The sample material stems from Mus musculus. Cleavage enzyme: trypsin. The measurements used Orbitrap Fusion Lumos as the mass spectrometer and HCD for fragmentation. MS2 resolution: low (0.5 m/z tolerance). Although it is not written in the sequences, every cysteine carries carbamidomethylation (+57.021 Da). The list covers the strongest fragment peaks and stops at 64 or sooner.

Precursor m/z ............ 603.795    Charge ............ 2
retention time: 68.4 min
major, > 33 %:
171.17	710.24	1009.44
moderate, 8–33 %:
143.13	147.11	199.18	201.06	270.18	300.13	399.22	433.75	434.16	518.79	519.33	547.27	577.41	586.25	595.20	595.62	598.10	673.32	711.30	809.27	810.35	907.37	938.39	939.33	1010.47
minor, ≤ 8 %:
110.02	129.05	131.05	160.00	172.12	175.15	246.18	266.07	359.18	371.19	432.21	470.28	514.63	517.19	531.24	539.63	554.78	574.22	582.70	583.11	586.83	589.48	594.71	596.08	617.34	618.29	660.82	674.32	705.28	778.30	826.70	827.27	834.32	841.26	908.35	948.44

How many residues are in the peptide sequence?
The peptide has 12 residues.

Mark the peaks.
m/z 175.15: y1 +R
m/z 246.18: y2 +A
m/z 673.32: y7
m/z 907.37: y9 +SM(+15.99)
m/z 518.79: y10 2+ +E
m/z 171.17: b2 +GL
m/z 300.13: b3 +E
m/z 143.13: a2
m/z 594.71: parent-H2O 2+
m/z 595.62: parent-NH3 2+
m/z 674.32: y7 iso1
m/z 908.35: y9 iso1

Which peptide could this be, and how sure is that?
GLESM(+15.99)GGEALAR
How sure: 98%

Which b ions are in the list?
b2 and b3.